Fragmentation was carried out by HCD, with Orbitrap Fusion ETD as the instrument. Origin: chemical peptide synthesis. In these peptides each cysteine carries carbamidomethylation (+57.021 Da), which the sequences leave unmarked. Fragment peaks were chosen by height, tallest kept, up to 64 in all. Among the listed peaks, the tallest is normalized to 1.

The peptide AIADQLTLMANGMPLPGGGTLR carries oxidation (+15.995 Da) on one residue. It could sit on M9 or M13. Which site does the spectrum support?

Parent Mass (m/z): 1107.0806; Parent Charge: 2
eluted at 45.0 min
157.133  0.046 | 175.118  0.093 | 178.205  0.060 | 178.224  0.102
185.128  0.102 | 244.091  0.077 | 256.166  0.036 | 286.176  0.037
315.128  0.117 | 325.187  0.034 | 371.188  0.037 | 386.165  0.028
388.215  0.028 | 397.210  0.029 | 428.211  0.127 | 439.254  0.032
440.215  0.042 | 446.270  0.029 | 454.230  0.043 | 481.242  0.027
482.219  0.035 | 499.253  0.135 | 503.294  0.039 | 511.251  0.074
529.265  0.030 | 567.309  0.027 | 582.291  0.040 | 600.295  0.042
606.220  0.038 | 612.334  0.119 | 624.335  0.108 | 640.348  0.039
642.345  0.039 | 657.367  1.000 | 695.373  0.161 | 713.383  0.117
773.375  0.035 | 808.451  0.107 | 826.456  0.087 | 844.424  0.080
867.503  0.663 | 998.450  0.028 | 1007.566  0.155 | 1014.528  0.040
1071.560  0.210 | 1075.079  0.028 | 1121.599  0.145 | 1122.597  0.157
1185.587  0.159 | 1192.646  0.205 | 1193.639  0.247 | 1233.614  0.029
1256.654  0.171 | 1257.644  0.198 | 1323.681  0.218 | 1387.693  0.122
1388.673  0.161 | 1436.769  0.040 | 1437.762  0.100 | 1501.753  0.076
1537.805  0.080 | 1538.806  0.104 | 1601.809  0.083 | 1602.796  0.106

The modification sits at M13, so the peptide is AIADQLTLMANGM[Oxidation]PLPGGGTLR. The site that agrees with y10 at 1014.528, y12 at 1185.587 and y13 at 1256.654 is M13 and not M9.

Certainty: confident
Peaks accounted for:
657.367: y7
867.503: y9
1193.639: y13-64+i
1323.681: y14-64
1071.560: y11
1192.646: y13-64
1257.644: y13+i
1256.654: y13
695.373: b7-18
1388.673: y14+i
1185.587: y12
1122.597: y12-64+i
1007.566: y11-64
1121.599: y12-64
499.253: b5
428.211: int IADQ
1387.693: y14
612.334: b6
713.383: b7
315.128: int ADQ
808.451: b8-18
1602.796: y16+i
1538.806: y16-64+i
185.128: b2
175.118: y1
826.456: b8
1601.809: y16
1537.805: y16-64
244.091: int DQ
157.133: a2
1014.528: y10
1436.769: y15-64
503.294: y5
640.348: y7-17
371.188: b4
256.166: b3
482.219: b5-17
325.187: int LPGG
446.270: y4
1075.079: parent-64^2
481.242: b5-18